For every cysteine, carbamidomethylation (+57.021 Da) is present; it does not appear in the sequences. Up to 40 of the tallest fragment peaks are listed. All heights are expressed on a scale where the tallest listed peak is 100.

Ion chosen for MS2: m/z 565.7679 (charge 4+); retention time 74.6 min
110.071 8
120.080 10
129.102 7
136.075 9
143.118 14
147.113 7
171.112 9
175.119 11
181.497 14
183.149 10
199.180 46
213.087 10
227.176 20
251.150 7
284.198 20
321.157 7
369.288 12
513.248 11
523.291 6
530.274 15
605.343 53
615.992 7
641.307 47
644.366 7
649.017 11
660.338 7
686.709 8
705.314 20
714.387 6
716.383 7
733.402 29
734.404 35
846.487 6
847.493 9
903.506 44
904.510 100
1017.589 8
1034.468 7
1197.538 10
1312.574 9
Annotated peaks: {"110.071": "immonium H", "120.080": "immonium F", "129.102": "y1-H2O", "136.075": "immonium Y", "147.113": "y1", "251.150": "b2", "321.157": "b5^2", "513.248": "b4", "523.291": "y4", "641.307": "b5", "705.314": "y11^2", "1034.468": "y8", "1197.538": "y9", "1312.574": "y10"}
Top hit: HLDFQPLPDYCDVHQFTK
Est. probability: 0.99
Competing matches: n/a
Modified residues: only the fixed ones
Mass error: +0.3 ppm
Explained intensity: 24%
Bond coverage: 9 of 17
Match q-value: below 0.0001
Source protein: DnaJ domain-containing protein (TGME49_232050, A0A125YZM0)
Location: 775-792
Measured neutral mass: 2259.042 Da
Order taken from the database: H1-L2, D3-F4, P6-L7, C11-H14, Q15-T17
Likely interfering peptide: LLGIQPYGLR [z=2] - y1 175.119, b2 227.176, b3 284.198, y5 605.343, y6 733.402, y7 846.487, y8 903.506

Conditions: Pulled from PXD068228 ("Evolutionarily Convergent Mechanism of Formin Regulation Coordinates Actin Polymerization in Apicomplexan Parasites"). organism=Toxoplasma gondii ME49. Experimental condition: strain: ME49; extract: in-gel tryptic digest. Peptides were generated by digestion with trypsin. The measurements were made on Orbitrap Eclipse.